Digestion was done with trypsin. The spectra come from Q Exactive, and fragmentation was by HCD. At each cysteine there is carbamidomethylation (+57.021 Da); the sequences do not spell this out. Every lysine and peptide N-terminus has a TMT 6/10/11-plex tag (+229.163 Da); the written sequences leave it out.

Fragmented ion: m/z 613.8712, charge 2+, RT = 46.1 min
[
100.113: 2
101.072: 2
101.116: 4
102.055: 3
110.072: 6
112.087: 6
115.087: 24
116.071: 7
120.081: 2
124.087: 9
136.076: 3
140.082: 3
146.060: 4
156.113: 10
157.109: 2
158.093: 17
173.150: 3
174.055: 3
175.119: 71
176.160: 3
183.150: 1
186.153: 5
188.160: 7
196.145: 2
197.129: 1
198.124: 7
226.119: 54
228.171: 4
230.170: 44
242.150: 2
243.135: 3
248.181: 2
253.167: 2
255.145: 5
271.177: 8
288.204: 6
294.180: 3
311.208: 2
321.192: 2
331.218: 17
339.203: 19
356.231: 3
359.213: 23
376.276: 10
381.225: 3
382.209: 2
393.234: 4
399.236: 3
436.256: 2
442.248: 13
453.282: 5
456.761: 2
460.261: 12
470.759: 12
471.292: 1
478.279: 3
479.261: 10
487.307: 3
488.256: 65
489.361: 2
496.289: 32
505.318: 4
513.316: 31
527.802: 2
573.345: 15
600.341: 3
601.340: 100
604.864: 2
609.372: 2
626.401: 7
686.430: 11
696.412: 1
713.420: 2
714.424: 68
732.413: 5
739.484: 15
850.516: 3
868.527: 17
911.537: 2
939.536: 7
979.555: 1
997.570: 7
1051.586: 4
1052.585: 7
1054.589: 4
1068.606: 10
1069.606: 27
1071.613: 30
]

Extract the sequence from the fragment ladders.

Precursor at m/z 613.8712 and 2+, hence neutral mass 1225.728 Da.

Here is the y series, read from the C-terminus and starting from water plus a proton (19.018):
y1 175.119: +156.101 = R
y2 288.204: +113.085 = L/I
y4 513.316: +225.112 = a gap that fits P + Q (order open)
y5 626.401: +113.085 = L/I
y6 739.484: +113.083 = L/I
y7 868.527: +129.043 = E
MH+ - last y ion: 358.21 = E with the terminal +229.16

b-ion ladder, read starting at the N-terminus, from a single proton (1.007):
b1 359.213: +358.206 = E with the terminal +229.16
b2 488.256: +129.043 = E
b3 601.340: +113.084 = L/I
b4 714.424: +113.084 = L/I
b6 939.536: +225.112 = a gap that fits P + Q (order open)
Remainder from the last b ion to MH+ minus water: 269.19 = a gap that fits L/I + R (order open)

The steps fix EELL(225.112 Da)LR, where a mass stands for residues that they leave open. Mass does not tell L from I, so L stands for either.

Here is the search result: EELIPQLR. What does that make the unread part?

Gap 225.112 -> PQ (225.111)
Calculated mass 1225.723 Da; observed 1225.728 Da.

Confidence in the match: very high, 99%
Explained peaks:
- 101.07: Q immonium
- 102.06: E immonium
- 112.09: R-NH3 immonium
- 157.11: y1-H2O
- 158.09: y1-NH3
- 175.12: y1
- 198.12: int(PQ-CO)
- 226.12: int(PQ)
- 230.17: whole tag
- 242.15: int(QL)
- 243.14: int(EL)
- 271.18: y2-NH3
- 288.20: y2
- 331.22: a1
- 339.20: int(IPQ)
- 359.21: b1
- 399.24: y3-NH3
- 460.26: a2
- 488.26: b2
- 496.29: y4-NH3
- 513.32: y4
- 573.35: a3
- 601.34: b3
- 604.86: p-H2O++
- 609.37: y5-NH3
- 626.40: y5
- 686.43: a4
- 696.41: b4-H2O
- 714.42: b4
- 739.48: y6
- 850.52: y7-H2O
- 868.53: y7
- 911.54: a6
- 939.54: b6